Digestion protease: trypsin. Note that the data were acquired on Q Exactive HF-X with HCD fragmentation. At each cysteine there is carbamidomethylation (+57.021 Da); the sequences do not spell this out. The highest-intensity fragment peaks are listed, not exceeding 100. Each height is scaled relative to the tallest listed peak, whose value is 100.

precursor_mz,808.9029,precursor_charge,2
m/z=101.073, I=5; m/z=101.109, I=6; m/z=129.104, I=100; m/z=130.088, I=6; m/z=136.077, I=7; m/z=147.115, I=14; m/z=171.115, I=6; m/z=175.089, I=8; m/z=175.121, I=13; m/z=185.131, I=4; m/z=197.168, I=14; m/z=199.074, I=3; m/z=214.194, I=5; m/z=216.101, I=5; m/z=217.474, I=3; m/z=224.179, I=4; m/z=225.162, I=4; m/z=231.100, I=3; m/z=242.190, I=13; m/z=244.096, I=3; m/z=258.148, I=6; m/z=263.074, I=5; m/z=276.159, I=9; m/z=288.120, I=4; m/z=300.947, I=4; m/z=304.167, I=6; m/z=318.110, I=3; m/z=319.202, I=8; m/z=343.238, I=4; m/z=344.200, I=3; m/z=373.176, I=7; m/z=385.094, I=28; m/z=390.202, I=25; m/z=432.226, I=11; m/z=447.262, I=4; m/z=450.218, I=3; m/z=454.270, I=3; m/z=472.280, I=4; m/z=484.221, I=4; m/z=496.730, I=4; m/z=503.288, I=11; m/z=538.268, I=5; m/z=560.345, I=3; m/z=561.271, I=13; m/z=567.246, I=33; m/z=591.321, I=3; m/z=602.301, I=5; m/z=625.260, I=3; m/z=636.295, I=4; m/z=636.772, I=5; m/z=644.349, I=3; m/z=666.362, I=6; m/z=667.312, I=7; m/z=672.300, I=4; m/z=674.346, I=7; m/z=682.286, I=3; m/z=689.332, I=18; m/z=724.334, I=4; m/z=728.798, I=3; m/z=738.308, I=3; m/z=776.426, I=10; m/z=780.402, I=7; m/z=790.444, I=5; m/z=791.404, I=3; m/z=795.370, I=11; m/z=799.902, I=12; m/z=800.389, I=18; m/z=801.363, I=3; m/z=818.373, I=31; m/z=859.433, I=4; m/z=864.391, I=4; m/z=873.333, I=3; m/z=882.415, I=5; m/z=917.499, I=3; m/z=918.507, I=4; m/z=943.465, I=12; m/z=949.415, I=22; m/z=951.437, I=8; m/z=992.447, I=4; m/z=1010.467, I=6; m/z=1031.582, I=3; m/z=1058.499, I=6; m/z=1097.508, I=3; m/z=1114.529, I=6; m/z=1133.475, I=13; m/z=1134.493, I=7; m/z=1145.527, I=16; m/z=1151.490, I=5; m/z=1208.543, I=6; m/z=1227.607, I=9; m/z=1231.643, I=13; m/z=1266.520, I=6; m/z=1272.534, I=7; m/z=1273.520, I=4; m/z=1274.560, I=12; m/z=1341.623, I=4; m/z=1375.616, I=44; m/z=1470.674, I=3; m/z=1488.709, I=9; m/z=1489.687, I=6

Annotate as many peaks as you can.
147.115 [y1], 276.159 [y2], 390.202 [y3], 503.288 [y4], 666.362 [y5], 780.402 [y6], 943.465 [y7], 1058.499 [y8], 1145.527 [y9], 1274.560 [y10], 1375.616 [y11], 1488.709 [y12], 242.190 [b2], 343.238 [b3], 472.280 [b4], 674.346 [b6], 1114.529 [b9], 1227.607 [b10], 1470.674 [b12], 129.104 [y1-H2O], 130.088 [y1-NH3], 258.148 [y2-H2O], 373.176 [y3-NH3], 224.179 [b2-H2O], 225.162 [b2-NH3], 454.270 [b4-H2O], 1097.508 [b9-NH3], 101.109 [a1], 214.194 [a2], 799.902 [precursor-H2O++], 800.389 [precursor-NH3++], 136.077 [Y immonium]

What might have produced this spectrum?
{"KITESDYNYINEK": "high"}

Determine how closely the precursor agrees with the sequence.
The m/z should be 808.8938 in theory, so the error is +11.3 ppm.